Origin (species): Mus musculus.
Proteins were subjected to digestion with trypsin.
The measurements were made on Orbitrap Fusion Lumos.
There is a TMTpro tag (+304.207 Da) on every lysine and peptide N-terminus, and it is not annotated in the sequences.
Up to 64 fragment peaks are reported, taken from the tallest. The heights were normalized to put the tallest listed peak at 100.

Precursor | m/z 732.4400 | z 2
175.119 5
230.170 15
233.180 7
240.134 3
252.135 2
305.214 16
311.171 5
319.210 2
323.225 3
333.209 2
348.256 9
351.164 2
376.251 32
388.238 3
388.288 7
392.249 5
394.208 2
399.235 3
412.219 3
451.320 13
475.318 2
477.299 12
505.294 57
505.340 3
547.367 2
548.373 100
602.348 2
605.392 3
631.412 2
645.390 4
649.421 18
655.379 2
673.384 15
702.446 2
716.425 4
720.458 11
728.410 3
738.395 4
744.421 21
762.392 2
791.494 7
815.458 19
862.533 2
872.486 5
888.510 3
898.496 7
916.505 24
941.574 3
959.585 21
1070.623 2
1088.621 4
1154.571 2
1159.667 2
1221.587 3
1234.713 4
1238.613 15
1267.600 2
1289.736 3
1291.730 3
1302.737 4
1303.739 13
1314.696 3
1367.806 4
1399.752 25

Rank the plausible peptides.
AEPAAATPK - 99%

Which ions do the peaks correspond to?
451.320: y1; 548.373: y2; 649.421: y3; 720.458: y4; 791.494: y5; 862.533: y6; 959.585: y7; 1088.621: y8; 376.251: b1; 505.294: b2; 602.348: b3; 673.384: b4; 744.421: b5; 815.458: b6; 916.505: b7; 631.412: y3-18; 702.446: y4-18; 941.574: y7-18; 1070.623: y8-18; 655.379: b4-18; 898.496: b7-18; 348.256: a1; 477.299: a2; 645.390: a4; 716.425: a5; 888.510: a7; 240.134: internal PAA; 311.171: internal PAAA; 412.219: internal PAAAT; 305.214: cleaved tag

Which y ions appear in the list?
y1, y2, y3, y4, y5, y6, y7 and y8.